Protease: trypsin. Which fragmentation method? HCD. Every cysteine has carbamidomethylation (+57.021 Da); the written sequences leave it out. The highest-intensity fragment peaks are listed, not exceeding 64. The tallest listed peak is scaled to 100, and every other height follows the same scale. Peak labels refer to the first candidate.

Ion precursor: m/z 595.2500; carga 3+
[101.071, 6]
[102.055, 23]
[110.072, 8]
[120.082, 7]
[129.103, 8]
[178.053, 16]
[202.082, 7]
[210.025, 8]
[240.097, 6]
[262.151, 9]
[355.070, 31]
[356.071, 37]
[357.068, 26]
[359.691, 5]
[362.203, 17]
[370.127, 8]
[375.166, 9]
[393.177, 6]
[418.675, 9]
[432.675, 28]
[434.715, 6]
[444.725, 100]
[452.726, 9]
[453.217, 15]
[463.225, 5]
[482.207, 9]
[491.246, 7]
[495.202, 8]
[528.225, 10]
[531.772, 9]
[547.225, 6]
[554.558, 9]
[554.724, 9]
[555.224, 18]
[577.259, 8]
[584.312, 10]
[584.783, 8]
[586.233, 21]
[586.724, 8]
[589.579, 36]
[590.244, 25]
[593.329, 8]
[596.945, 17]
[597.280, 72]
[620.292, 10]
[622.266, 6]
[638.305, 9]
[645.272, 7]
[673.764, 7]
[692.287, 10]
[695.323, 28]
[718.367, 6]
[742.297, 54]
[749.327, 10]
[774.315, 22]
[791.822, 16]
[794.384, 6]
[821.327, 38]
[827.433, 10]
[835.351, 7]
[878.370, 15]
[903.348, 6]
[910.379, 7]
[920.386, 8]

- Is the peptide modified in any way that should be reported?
  No reportable modification.

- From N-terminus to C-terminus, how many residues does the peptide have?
  15 residues in total.

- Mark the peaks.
  102.055 = Imm-E; 110.072 = Imm-H; 202.082 = b2; 262.151 = y2; 432.675 = b7^2+; 482.207 = b8^2+; 495.202 = y12^3+; 528.225 = y13^3+; 577.259 = y5; 589.579 = parent-NH3^3+; 673.764 = y11^2+; 692.287 = y6; 742.297 = y12^2+; 791.822 = y13^2+; 821.327 = y7; 835.351 = y14^2+; 920.386 = y8

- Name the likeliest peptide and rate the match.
  NSVHCEHVEDEGESR
Certainty: 99%
Runners-up: n/a